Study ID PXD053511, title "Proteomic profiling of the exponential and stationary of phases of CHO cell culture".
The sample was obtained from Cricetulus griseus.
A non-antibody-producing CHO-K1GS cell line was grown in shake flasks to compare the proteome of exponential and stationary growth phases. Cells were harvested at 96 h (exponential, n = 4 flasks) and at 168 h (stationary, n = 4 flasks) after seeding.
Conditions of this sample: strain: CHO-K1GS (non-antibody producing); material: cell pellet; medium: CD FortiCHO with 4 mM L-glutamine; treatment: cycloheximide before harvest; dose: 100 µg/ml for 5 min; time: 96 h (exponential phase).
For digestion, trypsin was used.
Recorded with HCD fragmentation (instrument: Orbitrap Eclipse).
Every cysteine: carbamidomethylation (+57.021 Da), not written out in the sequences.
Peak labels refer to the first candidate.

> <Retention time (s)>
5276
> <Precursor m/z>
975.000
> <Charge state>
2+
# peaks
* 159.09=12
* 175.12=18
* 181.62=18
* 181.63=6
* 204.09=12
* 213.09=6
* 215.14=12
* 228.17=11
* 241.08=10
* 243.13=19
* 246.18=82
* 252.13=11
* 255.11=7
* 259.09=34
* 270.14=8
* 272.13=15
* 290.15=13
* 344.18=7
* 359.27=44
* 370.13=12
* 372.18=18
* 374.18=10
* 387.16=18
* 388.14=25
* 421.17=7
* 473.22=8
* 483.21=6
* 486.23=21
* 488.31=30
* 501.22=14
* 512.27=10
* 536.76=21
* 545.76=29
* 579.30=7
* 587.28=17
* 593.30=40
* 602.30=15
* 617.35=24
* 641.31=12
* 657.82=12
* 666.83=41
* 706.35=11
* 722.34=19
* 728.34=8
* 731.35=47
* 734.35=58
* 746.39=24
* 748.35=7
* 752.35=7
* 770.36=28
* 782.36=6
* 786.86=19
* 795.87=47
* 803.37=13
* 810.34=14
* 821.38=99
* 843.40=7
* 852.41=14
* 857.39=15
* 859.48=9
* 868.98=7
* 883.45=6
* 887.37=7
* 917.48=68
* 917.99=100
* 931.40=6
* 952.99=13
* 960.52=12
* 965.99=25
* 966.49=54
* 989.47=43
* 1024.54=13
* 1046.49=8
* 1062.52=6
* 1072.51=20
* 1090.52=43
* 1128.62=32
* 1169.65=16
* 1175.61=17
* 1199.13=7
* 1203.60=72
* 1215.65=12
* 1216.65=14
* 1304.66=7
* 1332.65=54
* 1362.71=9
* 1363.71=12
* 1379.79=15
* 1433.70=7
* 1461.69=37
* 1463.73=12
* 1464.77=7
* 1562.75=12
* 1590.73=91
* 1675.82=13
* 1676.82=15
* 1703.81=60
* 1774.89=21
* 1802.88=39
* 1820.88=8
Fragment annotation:
y2 +VK: 246.18
y3 +L: 359.27
y4 +E: 488.31
y5 +E: 617.35
y6 +E: 746.39
y7 +I: 859.48
y8 +T: 960.52
y10 +PA: 1128.62
y11 +S: 1215.65
y12 +F: 1362.71
y16 2+: 917.48
b2 +DR: 272.13
b3 +D: 387.16
b4 +V: 486.23
b5 +T: 587.28
b6 +F: 734.35
b7 +S: 821.38
b9 +PA: 989.47
b10 +T: 1090.52
b10 2+: 545.76
b11 +I: 1203.60
b11 2+: 602.30
b12 +E: 1332.65
b12 2+: 666.83
b13 +E: 1461.69
b13 2+: 731.35
b14 +E: 1590.73
b14 2+: 795.87
b15 +L: 1703.81
b15 2+: 852.41
b16 +V: 1802.88
y2-H2O: 228.17
b2-NH3: 255.11
b7-H2O: 803.37
b10-H2O: 1072.51
b10-H2O 2+: 536.76
b11-H2O 2+: 593.30
b12-H2O 2+: 657.82
b13-H2O 2+: 722.34
b14-H2O 2+: 786.86
b15-H2O 2+: 843.40
a6: 706.35
a10: 1062.52
a11: 1175.61
a13: 1433.70
a15: 1675.82
a16: 1774.89
prec-H2O 2+: 965.99
prec-NH3 2+: 966.49
int TI: 215.14
int EE-H2O: 241.08
int IE: 243.13
int PAT-H2O: 252.13
int EE: 259.09
int PAT: 270.14
int TIE: 344.18
int EEE-H2O: 370.13
int IEE: 372.18
int EEE: 388.14
int TIEE: 473.22
int IEEE: 501.22
int PATIE: 512.27
int PATIEE: 641.31
y16 2+ 13C: 917.99
y11 13C: 1216.65
y12 13C: 1363.71
a15 13C: 1676.82
Best candidate: DRDVTFSPATIEEELVK [0.99]
Modified residues: none
Molecular formula: C85H137N21O31
Intensity explained: 84%
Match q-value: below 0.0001
Observed mass: 1947.985 Da
Order taken from the database: P8-A9